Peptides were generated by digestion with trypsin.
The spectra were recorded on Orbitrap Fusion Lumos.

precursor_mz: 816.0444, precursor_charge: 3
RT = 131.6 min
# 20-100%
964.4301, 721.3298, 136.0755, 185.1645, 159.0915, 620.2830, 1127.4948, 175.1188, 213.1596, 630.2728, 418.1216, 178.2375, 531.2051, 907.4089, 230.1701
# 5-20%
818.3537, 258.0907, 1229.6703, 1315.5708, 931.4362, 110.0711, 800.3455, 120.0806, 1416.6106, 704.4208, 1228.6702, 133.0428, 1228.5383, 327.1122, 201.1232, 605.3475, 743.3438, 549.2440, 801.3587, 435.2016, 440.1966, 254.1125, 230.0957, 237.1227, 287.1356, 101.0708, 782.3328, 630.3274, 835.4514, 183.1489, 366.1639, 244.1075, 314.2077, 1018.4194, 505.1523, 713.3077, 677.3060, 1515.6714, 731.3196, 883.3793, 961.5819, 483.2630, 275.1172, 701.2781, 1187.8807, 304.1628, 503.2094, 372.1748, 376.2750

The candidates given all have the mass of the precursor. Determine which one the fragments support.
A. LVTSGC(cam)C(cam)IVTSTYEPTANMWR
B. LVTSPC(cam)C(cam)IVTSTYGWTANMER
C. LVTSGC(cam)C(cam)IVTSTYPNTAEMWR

Final answer: B, LVTSPC(cam)C(cam)IVTSTYGWTANMER.

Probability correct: 0.99
Interpreted peaks:
Imm-C(cam) 133.0428
Imm-Y 136.0755
Imm-W 159.0915
y1 175.1188
a2 185.1645
internal VT 201.1232
b2 213.1596
internal PC(cam)-CO 230.0957
internal GW 244.1075
internal PC(cam) 258.0907
y2-NH3 287.1356
y2 304.1628
b3 314.2077
internal PC(cam)C(cam) 418.1216
y3 435.2016
internal SPC(cam)C(cam) 505.1523
internal PC(cam)C(cam)I 531.2051
y4 549.2440
y5 620.2830
internal PC(cam)C(cam)IV 630.2728
y6 721.3298
internal PC(cam)C(cam)IVT 731.3196
b7-H2O 800.3455
b7 818.3537
y7 907.4089
b8 931.4362
y8 964.4301
y9 1127.4948
y10 1228.5383
y11 1315.5708
y12 1416.6106